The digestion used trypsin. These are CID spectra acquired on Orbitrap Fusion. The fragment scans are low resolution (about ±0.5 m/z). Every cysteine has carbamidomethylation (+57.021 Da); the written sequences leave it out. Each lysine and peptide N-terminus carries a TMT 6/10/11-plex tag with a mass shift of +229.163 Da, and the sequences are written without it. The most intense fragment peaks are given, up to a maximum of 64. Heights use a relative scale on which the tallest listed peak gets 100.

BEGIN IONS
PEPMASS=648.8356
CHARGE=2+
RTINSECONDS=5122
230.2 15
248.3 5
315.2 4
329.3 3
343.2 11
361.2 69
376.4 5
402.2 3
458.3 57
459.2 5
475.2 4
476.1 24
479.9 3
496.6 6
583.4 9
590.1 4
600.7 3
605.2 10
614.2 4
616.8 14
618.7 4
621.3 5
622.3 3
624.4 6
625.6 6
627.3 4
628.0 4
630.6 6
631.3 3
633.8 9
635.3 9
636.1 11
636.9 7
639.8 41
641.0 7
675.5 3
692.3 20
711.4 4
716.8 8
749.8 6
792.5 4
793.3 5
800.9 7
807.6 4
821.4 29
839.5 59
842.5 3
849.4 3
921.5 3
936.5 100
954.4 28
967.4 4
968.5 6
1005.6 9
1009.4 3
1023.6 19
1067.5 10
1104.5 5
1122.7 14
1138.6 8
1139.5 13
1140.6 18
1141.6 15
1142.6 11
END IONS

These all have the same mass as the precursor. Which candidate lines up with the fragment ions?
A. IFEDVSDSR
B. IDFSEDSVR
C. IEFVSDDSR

The answer is B. Per candidate, the matched b and y ions number 4 for A, 12 for B and 3 for C.

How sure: 99%
Fragment assignments:
936.5  b(6)
361.2  y(3)
839.5  y(7)
458.3  b(2)
639.8  p-H2O^2
821.4  b(5)
954.4  y(8)
476.1  y(4)
692.3  y(6) or b(4)
1023.6  b(7)
1122.7  b(8)
343.2  b(1)
605.2  y(5) or b(3)
1005.6  b(7)-H2O
1104.5  b(8)-H2O
315.2  a(1)